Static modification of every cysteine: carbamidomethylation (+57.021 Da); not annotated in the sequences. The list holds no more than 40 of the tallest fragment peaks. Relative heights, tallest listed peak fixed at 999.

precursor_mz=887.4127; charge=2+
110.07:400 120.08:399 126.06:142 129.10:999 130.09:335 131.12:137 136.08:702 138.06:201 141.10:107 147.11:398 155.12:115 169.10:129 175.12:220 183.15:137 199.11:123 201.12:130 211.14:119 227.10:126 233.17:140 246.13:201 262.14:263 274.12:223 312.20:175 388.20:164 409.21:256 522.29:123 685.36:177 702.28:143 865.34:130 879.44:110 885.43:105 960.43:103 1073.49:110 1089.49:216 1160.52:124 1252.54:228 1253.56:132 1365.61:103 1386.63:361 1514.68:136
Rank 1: KMGAPESGMAEYLFDK
Estimated confidence: almost certain
Theoretical neutral mass: 1772.8113 Da | Precursor mass error: -0.3 ppm | Matched intensity: 67% | Backbone bonds with an ion: 11 of 15 | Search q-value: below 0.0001 | Measured neutral mass: 1772.811 Da | Residues whose order the peaks leave open: K1-M2, G3-A4, P5-E6, G8-M9
Explained peaks:
110.07 400 ?
120.08 399 imm F
126.06 142 ?
129.10 999 y_1-18
130.09 335 y_1-17
131.12 137 ?
136.08 702 imm Y
138.06 201 ?
141.10 107 internal AP-28
147.11 398 y_1
155.12 115 ?
169.10 129 internal AP
175.12 220 ?
183.15 137 ?
199.11 123 internal PE-28
201.12 130 ?
211.14 119 ?
227.10 126 internal PE
233.17 140 ?
246.13 201 ?
262.14 263 y_2
274.12 223 ?
312.20 175 ?
388.20 164 b_4
409.21 256 y_3
522.29 123 y_4
685.36 177 y_5
702.28 143 ?
865.34 130 ?
879.44 110 ?
885.43 105 y_7
960.43 103 b_10
1073.49 110 y_9
1089.49 216 b_11
1160.52 124 y_10
1252.54 228 b_12
1253.56 132 ?
1365.61 103 b_13
1386.63 361 y_12
1514.68 136 y_14

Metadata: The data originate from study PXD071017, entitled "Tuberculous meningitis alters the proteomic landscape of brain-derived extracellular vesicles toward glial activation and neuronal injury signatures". Source organism: Oryctolagus cuniculus. The sample: material: brain-derived extracellular vesicles. Proteins were subjected to digestion with trypsin. Note that the instrument was Orbitrap Exploris 240.